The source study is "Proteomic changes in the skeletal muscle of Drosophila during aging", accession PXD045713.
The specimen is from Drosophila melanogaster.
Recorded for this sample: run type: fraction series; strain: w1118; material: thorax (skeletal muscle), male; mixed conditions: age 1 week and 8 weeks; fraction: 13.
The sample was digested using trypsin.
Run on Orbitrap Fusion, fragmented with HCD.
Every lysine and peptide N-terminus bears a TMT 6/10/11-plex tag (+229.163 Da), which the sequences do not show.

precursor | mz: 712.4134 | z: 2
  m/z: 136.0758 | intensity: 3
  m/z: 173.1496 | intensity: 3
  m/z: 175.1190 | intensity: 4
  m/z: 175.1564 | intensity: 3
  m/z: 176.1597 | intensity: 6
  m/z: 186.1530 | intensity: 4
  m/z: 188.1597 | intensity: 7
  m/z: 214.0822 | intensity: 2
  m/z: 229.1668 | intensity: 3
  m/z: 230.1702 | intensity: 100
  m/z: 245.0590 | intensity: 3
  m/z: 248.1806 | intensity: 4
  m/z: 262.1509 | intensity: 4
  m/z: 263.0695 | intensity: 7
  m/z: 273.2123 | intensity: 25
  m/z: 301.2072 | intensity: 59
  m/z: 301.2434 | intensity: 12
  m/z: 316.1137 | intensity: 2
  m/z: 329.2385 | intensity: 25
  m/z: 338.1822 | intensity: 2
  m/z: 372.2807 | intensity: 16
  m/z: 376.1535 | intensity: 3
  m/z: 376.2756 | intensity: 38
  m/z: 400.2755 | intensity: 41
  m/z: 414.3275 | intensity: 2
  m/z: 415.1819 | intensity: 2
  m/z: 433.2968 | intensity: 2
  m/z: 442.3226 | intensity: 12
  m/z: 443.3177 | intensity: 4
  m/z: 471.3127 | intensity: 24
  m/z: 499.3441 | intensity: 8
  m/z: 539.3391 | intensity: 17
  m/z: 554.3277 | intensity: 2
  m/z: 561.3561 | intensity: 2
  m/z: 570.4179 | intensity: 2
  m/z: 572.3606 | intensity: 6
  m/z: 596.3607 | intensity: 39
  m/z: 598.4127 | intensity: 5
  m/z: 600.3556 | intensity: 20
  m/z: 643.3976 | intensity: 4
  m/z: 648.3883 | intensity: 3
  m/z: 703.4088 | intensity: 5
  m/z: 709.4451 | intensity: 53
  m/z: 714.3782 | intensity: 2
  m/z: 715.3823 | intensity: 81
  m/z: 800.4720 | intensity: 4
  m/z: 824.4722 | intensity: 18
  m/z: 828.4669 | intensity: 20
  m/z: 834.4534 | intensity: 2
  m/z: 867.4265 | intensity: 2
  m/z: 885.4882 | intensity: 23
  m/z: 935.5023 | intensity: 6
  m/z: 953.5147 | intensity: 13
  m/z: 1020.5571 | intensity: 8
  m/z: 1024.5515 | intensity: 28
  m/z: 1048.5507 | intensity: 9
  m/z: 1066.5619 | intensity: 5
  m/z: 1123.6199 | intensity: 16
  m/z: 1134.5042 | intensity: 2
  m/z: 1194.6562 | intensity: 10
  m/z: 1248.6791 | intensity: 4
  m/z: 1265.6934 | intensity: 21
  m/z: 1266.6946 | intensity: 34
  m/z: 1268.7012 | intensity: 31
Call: AVAEDLGYK - 99%
PTMs: only the fixed ones; Formula: C59[13C]8H108N12[15N]2O19; Mass error: -0.1 ppm; Matched intensity: 73%; Backbone bonds with an ion: 8 of 8; From protein: Xylulose kinase (Dmel\CG3534, Q9VEQ0); Position in protein: 432-440; Taxon: Drosophila melanogaster; Observed mass: 1422.812 Da; Order not shown by the fragments: none
Peak assignments: y1 (376.2756) | y2 (539.3391) | y3 (596.3607) | y4 (709.4451) | y5 (824.4722) | y6 (953.5147) | y7 (1024.5515) | y8 (1123.6199) | b1 (301.2072) | b2 (400.2755) | b3 (471.3127) | b4 (600.3556) | b5 (715.3823) | b6 (828.4669) | b7 (885.4882) | b8 (1048.5507) | y6-H2O (935.5023) | a1 (273.2123) | a2 (372.2807) | a3 (443.3177) | a4 (572.3606) | a6 (800.4720) | a8 (1020.5571) | prec-H2O^2+ (703.4088) | int. AED (316.1137) | int. VAED (415.1819) | Y immonium (136.0758) | intact tag (230.1702)